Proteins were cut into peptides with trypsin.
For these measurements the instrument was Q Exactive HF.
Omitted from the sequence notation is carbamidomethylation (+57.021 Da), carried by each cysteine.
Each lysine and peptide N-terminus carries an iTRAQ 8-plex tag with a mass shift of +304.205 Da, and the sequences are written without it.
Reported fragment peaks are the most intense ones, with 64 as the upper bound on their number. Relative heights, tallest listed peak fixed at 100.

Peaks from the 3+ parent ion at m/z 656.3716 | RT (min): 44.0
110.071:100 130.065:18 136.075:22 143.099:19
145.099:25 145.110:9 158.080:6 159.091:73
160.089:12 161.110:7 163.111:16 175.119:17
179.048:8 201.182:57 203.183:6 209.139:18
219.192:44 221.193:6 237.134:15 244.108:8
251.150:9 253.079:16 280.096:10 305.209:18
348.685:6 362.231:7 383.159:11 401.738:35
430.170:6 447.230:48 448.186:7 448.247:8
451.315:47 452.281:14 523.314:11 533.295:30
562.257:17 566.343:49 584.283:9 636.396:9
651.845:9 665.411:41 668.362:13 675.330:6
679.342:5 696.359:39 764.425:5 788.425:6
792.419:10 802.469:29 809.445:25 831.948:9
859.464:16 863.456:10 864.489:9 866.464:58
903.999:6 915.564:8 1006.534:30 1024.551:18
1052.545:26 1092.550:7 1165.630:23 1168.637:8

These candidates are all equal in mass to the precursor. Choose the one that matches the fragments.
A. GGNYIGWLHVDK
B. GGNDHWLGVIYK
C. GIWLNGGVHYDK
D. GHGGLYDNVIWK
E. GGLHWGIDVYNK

Which one? A, GGNYIGWLHVDK. The matched b and y ions number 13 for A, 3 for B, 4 for C, 2 for D and 2 for E.

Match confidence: very high
Assigned peaks:
110.071 → immonium H
136.075 → immonium Y
159.091 → immonium W
209.139 → internal-HV-28
237.134 → internal-HV
244.108 → internal-GW
251.150 → internal-LH
305.209 → whole tag
362.231 → b_1
401.738 → y_4^2+
451.315 → y_1
533.295 → b_3
566.343 → y_2
651.845 → b_9^2+
665.411 → y_3
668.362 → a_4
696.359 → b_4
792.419 → b_5-17
802.469 → y_4
809.445 → b_5
866.464 → b_6
1024.551 → a_7
1052.545 → b_7
1165.630 → b_8